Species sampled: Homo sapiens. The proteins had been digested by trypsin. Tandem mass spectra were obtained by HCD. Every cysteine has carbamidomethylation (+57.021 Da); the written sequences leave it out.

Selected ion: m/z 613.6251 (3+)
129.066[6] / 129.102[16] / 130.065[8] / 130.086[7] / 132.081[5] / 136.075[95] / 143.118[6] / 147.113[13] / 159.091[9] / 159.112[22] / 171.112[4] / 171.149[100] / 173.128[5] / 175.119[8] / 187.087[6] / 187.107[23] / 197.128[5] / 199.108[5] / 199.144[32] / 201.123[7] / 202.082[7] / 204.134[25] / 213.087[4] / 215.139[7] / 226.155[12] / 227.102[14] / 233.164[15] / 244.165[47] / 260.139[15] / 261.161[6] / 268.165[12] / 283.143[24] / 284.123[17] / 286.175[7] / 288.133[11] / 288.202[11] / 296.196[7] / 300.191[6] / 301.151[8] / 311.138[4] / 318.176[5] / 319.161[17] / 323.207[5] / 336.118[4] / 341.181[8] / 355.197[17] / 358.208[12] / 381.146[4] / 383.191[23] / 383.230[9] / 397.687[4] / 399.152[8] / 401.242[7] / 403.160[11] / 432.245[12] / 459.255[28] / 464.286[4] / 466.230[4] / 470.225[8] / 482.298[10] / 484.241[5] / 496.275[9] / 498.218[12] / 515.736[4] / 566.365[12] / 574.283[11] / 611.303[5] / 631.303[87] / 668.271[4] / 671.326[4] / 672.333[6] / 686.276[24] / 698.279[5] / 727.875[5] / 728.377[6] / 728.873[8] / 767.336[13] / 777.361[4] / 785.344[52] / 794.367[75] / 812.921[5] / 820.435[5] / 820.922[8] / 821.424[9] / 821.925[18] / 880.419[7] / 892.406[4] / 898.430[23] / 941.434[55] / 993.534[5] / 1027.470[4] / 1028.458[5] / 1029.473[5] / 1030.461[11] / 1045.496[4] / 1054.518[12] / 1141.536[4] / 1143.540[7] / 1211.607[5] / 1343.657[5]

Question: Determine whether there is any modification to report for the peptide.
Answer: Modifications to report: none.

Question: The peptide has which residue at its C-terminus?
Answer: K = lysine.

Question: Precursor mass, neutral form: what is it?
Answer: Result 1837.853 Da; calc: (m/z − 1.00728) × 3.

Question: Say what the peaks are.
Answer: 147.11 = y1 +K, 244.17 = y2 +P, 358.21 = y3 +N, 459.26 = y4 +T, 574.28 = y5 +D, 631.30 = y6 +G, 794.37 = y7 +Y, 397.69 = y7 2+, 941.43 = y8 +F, 1054.52 = y9 +I, 288.13 = b2 +TW, 403.16 = b3 +D, 686.28 = b6 +PEG, 785.34 = b7 +V, 898.43 = b8 +I, 1045.50 = b9 +F, 129.10 = y1-H2O, 130.09 = y1-NH3, 226.16 = y2-H2O, 341.18 = y3-NH3, 668.27 = b6-H2O, 767.34 = b7-H2O, 880.42 = b8-H2O, 260.14 = a2, 199.11 = int PE-CO, 213.09 = int DP, 227.10 = int PE, 233.16 = int IF-CO, 261.16 = int IF, 283.14 = int FY-CO, 284.12 = int PEG, 311.14 = int FY, 336.12 = int YGD, 383.19 = int PEGV, 399.15 = int DPEG, 496.28 = int PEGVI, 136.08 = imm(Y), 159.09 = imm(W)

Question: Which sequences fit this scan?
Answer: {"TWDPEGVIFYGDTNPK": "99%"}

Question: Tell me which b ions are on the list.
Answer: b2, b3, b6, b7, b8 and b9.

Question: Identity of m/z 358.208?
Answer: For m/z 358.208, the assignment is y3: the last 3 residues (NPK), charge 1+.

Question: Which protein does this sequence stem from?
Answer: Sex hormone-binding globulin (SHBG, P04278), residues 77 to 92.